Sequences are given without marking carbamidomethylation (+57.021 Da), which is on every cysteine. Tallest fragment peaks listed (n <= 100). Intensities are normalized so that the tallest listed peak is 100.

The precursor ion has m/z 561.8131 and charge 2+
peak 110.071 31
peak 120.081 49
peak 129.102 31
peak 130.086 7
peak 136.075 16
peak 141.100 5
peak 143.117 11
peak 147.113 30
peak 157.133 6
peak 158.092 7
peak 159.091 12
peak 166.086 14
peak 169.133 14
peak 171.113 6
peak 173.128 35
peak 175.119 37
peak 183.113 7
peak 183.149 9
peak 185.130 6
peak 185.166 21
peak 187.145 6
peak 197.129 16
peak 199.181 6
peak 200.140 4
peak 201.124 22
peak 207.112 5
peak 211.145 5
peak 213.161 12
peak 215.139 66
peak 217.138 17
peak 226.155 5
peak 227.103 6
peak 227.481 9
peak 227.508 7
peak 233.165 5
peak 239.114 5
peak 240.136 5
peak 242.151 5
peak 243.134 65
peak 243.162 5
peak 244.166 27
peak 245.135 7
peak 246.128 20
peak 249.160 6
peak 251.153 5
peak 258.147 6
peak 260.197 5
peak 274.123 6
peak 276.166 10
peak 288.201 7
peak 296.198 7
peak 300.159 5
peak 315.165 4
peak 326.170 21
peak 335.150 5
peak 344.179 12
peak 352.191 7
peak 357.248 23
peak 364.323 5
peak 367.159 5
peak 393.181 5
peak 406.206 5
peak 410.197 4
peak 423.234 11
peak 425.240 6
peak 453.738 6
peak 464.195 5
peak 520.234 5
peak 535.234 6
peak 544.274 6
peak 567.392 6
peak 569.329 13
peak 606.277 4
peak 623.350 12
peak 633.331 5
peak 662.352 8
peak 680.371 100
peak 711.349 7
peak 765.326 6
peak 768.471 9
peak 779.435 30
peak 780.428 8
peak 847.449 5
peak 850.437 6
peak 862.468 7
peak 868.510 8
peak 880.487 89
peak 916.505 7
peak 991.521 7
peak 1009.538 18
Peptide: LETVGSIFTR
ID confidence: confident, 99%
Calculated monoisotopic mass: 1121.6081 Da | Intensity explained: 50% | Neutral mass: 1121.612 Da | Residues the ladder does not order: S6-I7
Matched peaks: y6 680.371; y8 880.487; a2 215.139; b2 243.134; immonium F 120.081; y1 175.119; int. TV-28 173.128; y7 779.435; int. TV 201.124; b3-18 326.170; y9 1009.538; y5 623.350; b3 344.179; y3 423.234; y2 276.166; y1-17 158.092; y9-18 991.521; y8-18 862.468; int. TV-18 183.113; b4-18 425.240; b8 847.449; y3-17 406.206

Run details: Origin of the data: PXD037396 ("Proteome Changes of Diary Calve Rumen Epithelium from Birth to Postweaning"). Sample origin: Bos taurus. Sample details: strain: Holstein; material: rumen epithelium. Protease used: trypsin. Run on Q Exactive HF, fragmented with HCD.